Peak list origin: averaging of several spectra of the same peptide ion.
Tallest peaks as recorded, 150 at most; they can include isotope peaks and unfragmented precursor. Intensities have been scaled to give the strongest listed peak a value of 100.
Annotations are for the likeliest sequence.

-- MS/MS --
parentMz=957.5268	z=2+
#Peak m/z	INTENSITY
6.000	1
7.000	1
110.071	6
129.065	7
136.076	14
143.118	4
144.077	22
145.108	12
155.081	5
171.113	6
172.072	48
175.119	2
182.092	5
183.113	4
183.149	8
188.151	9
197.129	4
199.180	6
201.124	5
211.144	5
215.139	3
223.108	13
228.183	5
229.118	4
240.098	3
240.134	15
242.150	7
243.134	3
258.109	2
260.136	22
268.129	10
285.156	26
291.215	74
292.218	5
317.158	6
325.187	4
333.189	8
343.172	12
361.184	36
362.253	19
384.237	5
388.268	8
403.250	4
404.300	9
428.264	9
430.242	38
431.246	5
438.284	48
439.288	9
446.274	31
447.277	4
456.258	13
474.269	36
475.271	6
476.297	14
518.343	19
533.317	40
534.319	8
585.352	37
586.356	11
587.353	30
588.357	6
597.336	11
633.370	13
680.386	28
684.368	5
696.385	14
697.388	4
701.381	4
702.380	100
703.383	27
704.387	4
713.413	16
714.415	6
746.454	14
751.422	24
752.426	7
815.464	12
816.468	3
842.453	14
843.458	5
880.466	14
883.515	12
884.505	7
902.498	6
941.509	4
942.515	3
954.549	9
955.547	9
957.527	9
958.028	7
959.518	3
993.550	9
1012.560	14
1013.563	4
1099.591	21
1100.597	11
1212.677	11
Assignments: 291.215 = y1 | 438.284 = y2 | 585.352 = y3 | 713.413 = y4 | 842.453 = y5 | 1012.560 = y7 | 1099.591 = y8 | 1212.677 = y9 | 260.136 = b1 | 361.184 = b2 | 474.269 = b3 | 587.353 = b4 | 702.380 = b5 | 815.464 = b6 | 902.498 = b7 | 959.518 = b8 | 696.385 = y4-17 | 343.172 = b2-18 | 456.258 = b3-18 | 684.368 = b5-18 | 941.509 = b8-18 | 333.189 = a2 | 446.274 = a3 | 957.527 = precursor(2+) | 143.118 = int(GL-28) | 171.113 = int(GL) | 183.113 = int(IS-18) | 197.129 = int(TI-18) | 201.124 = int(IS) | 215.139 = int(TI) | 229.118 = int(LD) | 240.098 = int(EQ-18) | 243.134 = int(LE) | 258.109 = int(EQ) | 145.108 = intact tag | 292.218 = y1 iso1 | 439.288 = y2 iso1 | 447.277 = a3 iso1 | 475.271 = b3 iso1 | 586.356 = y3 iso1 | 588.357 = b4 iso1 | 697.388 = y4-17 iso1 | 703.383 = b5 iso1 | 704.387 = b5 iso2 | 714.415 = y4 iso1 | 816.468 = b6 iso1 | 843.458 = y5 iso1 | 942.515 = b8-18 iso1 | 958.028 = precursor(2+) iso1 | 1013.563 = y7 iso1 | 1100.597 = y8 iso1
Proposed peptide: (+144.10)-DTILDISGLEQFFK(+144.10)
Estimated confidence: 0.99
Not ruled out: none in contention
PTMs: an iTRAQ 4-plex tag on the N-terminus and an iTRAQ 4-plex tag on K14
Calculated monoisotopic mass: 1913.0390 Da
Share of listed intensity explained: 57%

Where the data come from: The sample originates from Plasmodium falciparum. Fragment ions were generated by HCD.